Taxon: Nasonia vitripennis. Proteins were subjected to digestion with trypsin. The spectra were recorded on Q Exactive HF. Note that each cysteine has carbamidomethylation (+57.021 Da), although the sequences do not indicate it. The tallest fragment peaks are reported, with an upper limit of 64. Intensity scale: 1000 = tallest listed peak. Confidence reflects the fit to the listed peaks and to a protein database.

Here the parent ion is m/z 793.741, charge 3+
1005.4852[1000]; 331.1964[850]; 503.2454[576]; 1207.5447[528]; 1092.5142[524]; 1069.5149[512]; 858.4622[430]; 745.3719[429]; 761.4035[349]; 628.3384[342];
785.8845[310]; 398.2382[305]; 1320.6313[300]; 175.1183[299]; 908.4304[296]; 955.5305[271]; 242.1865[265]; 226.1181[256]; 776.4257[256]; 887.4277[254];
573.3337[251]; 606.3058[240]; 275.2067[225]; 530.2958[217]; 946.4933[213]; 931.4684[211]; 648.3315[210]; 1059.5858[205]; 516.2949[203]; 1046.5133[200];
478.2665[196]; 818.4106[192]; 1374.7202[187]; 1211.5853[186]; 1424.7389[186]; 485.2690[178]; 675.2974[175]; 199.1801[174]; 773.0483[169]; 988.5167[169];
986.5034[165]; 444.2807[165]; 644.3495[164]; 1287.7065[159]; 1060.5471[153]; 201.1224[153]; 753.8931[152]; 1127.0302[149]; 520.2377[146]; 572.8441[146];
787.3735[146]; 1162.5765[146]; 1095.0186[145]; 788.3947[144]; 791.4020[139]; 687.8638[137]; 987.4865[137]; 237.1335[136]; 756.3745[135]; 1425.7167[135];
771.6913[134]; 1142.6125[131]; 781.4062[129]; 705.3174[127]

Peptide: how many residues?
Peptide length = 22 residues.

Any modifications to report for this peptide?
None.

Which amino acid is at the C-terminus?
K, that is, lysine.

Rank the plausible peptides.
{"LKGADGKEFLLDSPYGDELPSK": 0.99}

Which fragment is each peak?
* 331.1964 = y(3) +PSK
* 444.2807 = y(4) +L
* 745.3719 = y(7) +GDE
* 908.4304 = y(8) +Y
* 1005.4852 = y(9) +P
* 503.2454 = y(9)++
* 1092.5142 = y(10) +S
* 1207.5447 = y(11) +D
* 1320.6313 = y(12) +L
* 1069.5149 = y(20)++
* 242.1865 = b(2) +LK
* 485.2690 = b(5) +GAD
* 946.4933 = b(9)
* 1059.5858 = b(10) +L
* 530.2958 = b(10)++
* 1287.7065 = b(12) +LD
* 644.3495 = b(12)++
* 1374.7202 = b(13) +S
* 687.8638 = b(13)++
* 987.4865 = y(9)-H2O
* 781.4062 = b(8)-H2O
* 675.2974 = int. PYGDEL

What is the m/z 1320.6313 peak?
The peak at m/z 1320.6313 is the ion y(12), which here means the last 12 residues (LDSPYGDELPSK), charge 1+.

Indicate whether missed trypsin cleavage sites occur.
2 missed, following K2 and K7.